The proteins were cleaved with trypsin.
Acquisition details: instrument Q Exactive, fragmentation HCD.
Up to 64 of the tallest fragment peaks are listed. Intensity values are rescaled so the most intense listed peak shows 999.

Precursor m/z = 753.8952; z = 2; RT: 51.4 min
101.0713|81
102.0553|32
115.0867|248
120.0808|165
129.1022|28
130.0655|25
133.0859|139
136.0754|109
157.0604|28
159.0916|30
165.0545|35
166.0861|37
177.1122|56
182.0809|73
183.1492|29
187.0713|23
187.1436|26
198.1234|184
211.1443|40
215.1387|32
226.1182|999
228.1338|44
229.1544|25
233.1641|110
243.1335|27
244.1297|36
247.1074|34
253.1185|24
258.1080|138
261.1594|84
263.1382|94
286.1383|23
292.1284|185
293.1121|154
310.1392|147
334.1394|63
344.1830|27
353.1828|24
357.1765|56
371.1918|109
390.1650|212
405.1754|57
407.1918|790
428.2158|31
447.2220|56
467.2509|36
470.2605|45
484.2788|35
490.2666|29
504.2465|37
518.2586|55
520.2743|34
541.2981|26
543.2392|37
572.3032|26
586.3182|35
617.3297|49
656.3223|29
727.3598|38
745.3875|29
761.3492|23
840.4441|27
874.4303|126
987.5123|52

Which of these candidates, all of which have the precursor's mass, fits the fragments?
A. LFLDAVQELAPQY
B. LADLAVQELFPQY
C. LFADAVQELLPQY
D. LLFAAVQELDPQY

C, which is LFADAVQELLPQY. Counting the matched b and y ions gives 4 for A, 5 for B, 11 for C and 3 for D.

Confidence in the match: confident, 99%
Marked peaks:
| m/z | ion |
|---|---|
| 182.0809 | y1 |
| 310.1392 | y2 |
| 407.1918 | y3 |
| 520.2743 | y4 |
| 261.1594 | b2 |
| 447.2220 | b4 |
| 518.2586 | b5 |
| 617.3297 | b6 |
| 745.3875 | b7 |
| 874.4303 | b8 |
| 987.5123 | b9 |
| 292.1284 | y2-H2O |
| 293.1121 | y2-NH3 |
| 390.1650 | y3-NH3 |
| 233.1641 | a2 |
| 490.2666 | a5 |
| 258.1080 | int(ADA) |
| 286.1383 | int(DAV) |
| 334.1394 | int(FAD) |
| 353.1828 | int(QEL-H2O) |
| 357.1765 | int(VQE) |
| 371.1918 | int(QEL) |
| 405.1754 | int(FADA) |
| 428.2158 | int(AVQE) |
| 470.2605 | int(VQEL) |
| 484.2788 | int(QELL) |
| 101.0713 | Imm-Q |
| 102.0553 | Imm-E |
| 120.0808 | Imm-F |
| 136.0754 | Imm-Y |